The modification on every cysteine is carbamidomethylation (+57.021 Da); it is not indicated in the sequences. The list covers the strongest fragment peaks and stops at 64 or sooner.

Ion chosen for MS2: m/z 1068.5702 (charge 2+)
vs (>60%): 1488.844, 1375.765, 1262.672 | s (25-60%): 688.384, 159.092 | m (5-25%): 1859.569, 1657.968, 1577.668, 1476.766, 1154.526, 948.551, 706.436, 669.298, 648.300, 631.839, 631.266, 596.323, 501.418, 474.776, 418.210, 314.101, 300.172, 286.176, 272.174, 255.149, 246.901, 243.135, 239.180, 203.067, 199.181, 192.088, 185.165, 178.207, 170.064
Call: LLHTQILENEALLWIENS - 90%
PTMs: none | Mass error: -0.2 ppm | Bond coverage: 6 of 17 | Measured neutral mass: 2135.126 Da
Labelled peaks:
159.092: immonium W
199.181: a2
203.067: y2-NH3
243.135: internal-LE
272.174: internal-LW-CO
300.172: internal-LW
596.323: b10++
631.266: y5-NH3
631.839: b11++
648.300: y5
688.384: b12++
706.436: b6
948.551: b8
1262.672: b11
1375.765: b12
1488.844: b13

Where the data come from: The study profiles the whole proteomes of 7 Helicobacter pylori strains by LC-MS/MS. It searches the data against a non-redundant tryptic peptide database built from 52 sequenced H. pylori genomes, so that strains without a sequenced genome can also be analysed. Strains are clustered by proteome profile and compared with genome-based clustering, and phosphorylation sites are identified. The sample: organism: Helicobacter pylori. Digestion of the proteins employed trypsin.